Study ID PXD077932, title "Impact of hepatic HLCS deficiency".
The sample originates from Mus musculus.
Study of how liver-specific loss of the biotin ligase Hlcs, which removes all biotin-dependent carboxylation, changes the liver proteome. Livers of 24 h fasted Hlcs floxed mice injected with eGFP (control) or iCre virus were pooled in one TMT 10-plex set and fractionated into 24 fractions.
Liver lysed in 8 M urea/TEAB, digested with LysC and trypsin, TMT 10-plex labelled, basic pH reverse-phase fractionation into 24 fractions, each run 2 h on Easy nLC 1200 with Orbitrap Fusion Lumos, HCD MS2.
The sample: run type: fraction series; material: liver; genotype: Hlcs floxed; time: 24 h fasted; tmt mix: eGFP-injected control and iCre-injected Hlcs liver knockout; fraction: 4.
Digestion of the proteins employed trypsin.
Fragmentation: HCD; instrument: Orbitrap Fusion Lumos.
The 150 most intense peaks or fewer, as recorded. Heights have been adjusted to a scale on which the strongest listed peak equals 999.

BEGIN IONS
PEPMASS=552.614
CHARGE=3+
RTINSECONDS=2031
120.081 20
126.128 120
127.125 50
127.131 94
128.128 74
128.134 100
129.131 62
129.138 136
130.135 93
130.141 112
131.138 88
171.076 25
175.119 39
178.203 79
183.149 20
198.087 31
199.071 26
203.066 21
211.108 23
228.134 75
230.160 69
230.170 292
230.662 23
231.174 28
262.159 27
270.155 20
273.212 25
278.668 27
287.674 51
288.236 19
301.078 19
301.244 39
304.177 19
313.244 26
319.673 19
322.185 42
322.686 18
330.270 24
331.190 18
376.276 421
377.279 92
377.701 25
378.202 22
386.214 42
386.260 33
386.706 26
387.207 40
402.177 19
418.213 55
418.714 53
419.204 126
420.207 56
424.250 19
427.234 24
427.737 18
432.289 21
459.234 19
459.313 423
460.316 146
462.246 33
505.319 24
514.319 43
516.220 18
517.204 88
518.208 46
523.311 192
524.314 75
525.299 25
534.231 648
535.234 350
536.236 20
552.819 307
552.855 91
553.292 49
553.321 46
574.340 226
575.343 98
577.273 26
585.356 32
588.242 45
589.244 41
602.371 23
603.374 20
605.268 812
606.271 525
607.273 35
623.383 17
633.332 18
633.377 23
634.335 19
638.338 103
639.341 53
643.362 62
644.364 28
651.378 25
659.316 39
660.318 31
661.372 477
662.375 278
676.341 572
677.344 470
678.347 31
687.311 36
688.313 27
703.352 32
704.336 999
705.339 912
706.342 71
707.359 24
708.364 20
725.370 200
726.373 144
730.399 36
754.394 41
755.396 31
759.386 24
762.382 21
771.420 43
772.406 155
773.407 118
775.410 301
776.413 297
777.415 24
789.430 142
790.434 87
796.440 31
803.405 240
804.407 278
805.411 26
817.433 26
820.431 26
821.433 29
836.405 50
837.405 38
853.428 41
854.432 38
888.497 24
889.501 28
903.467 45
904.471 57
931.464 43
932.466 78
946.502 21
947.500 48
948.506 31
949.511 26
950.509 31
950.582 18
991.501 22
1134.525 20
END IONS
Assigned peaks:
y1	376.28
y2	523.31
y2 2+	262.16
y3	638.34
y3 2+	319.67
y4	725.37
y5	853.43
b2	304.18
b3	419.20
b4	534.23
b5	605.27
b6	704.34
b7	803.41
b8	931.46
y2-CH4SO	459.31
y2-CH4SO 2+	230.16
y3-CH4SO	574.34
y3-CH4SO 2+	287.67
y4-CH4SO	661.37
y4-H2O	707.36
y5-CH4SO	789.43
y5-NH3	836.41
y5-H2O 2+	418.21
y6-CH4SO	888.50
b3-NH3	402.18
b4-H2O	516.22
b4-NH3	517.20
b5-NH3	588.24
b6-NH3	687.31
a5	577.27
a6	676.34
a7	775.41
a8	903.47
internal SD	203.07
internal VQ	228.13
imm. F	120.08
whole tag	230.17
tag reporter	126.13
tag reporter	127.13
tag reporter	127.13
tag reporter	128.13
tag reporter	128.13
tag reporter	129.13
tag reporter	129.14
tag reporter	130.14
tag reporter	130.14
tag reporter	131.14
y2-CH4SO 2+ iso1	230.66
whole tag iso1	231.17
y1 iso1	377.28
y5-H2O 2+ iso1	418.71
b3 iso1	420.21
y2-CH4SO iso1	460.32
b4-NH3 iso1	518.21
y2 iso1	524.31
b4 iso1	535.23
b4 iso2	536.24
y3-CH4SO iso1	575.34
b5 iso1	606.27
b5 iso2	607.27
y3 iso1	639.34
y4-CH4SO iso1	662.38
a6 iso1	677.34
a6 iso2	678.35
b6-NH3 iso1	688.31
b6 iso1	705.34
b6 iso2	706.34
y4-H2O iso1	708.36
y4 iso1	726.37
a7 iso1	776.41
a7 iso2	777.42
y5-CH4SO iso1	790.43
y5-NH3 iso1	837.41
y5 iso1	854.43
Assignment: RFDDAVVQSDM[Oxidation]K[TMT6plex]
Reliability: 99%
Next best: nothing close
PTMs: oxidation on M11 and a TMT 6/10/11-plex tag on K12 | Molecular formula: C67[13C]4H115N18[15N]O24S | Calculated mass: 1654.8188 Da | Explained intensity: 79% | Bonds covered: 10 of 11 | Species: Mus musculus